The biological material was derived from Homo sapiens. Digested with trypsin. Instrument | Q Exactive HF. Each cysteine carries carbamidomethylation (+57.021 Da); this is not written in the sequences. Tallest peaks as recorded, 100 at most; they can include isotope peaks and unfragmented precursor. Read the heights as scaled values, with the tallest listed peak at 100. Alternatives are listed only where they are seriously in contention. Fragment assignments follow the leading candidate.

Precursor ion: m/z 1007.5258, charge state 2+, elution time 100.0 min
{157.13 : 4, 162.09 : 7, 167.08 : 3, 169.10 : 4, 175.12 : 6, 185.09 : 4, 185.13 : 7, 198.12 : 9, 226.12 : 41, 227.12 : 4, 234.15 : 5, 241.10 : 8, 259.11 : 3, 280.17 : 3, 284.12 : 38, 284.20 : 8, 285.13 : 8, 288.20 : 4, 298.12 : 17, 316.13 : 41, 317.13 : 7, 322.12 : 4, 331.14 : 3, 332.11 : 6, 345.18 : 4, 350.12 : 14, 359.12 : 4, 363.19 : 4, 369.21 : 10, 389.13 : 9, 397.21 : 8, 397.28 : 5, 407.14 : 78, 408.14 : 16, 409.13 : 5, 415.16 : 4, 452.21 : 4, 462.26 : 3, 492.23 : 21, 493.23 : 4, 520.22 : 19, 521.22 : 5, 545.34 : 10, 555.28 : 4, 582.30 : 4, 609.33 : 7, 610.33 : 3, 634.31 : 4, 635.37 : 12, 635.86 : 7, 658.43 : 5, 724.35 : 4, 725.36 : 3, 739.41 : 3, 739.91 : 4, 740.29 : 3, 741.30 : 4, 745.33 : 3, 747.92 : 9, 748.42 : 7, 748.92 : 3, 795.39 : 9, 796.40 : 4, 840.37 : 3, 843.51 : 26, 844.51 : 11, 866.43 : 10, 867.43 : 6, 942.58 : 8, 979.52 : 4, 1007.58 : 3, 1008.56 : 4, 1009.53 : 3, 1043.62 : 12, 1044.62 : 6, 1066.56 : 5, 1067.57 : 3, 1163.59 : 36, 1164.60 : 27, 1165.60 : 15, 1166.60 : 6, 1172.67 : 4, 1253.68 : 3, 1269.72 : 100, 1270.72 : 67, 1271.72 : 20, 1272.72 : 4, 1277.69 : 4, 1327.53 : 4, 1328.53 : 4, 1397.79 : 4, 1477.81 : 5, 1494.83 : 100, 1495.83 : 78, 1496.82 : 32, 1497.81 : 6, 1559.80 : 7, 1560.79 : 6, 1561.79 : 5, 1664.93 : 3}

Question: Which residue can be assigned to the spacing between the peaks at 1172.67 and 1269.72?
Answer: Delta = 97.05; match: proline (P) (residue mass 97.05).

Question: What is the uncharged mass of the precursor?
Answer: 2013.037 Da, i.e. (m/z − 1.00728) × 2.

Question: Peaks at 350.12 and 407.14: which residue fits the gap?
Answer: The separation is 57.02, consistent with glycine (G) at residue mass 57.02.

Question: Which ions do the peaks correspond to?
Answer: 162.09 a1, 175.12 y1, 198.12 int PQ-CO, 226.12 int PQ, 227.12 int PQ isotope, 288.20 y2, 322.12 a2, 331.14 int CGL, 332.11 b2-H2O, 350.12 b2, 389.13 b3-H2O, 407.14 b3, 408.14 b3 isotope, 452.21 int PQPE, 492.23 a4, 493.23 a4 isotope, 520.22 b4, 521.22 b4 isotope, 545.34 y5, 635.37 y12 2+, 635.86 y12 2+ isotope, 658.43 y6, 739.41 y14-NH3 2+, 739.91 y14-NH3 2+ isotope, 745.33 b6, 747.92 y14 2+, 748.42 y14 2+ isotope, 748.92 y14 2+ 2nd isotope, 843.51 y8, 844.51 y8 isotope, 942.58 y9, 1043.62 y10, 1044.62 y10 isotope, 1172.67 y11, 1269.72 y12, 1270.72 y12 isotope, 1271.72 y12 2nd isotope, 1272.72 y12 3rd isotope, 1397.79 y13, 1477.81 y14-NH3, 1494.83 y14, 1495.83 y14 isotope, 1496.82 y14 2nd isotope, 1664.93 y16

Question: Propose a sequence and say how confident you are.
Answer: (ac)-FCGLPQPETVGQLGTVLR
Est. probability: 0.90

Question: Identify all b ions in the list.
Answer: b2, b3, b4 and b6.

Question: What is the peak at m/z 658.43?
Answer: The ion observed at m/z 658.43 is y6. It represents the last 6 residues (LGTVLR), charge 1+.

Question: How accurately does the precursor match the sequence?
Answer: Calculated m/z 1007.5249 implies an error of +0.8 ppm.

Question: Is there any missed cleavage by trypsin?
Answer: None present.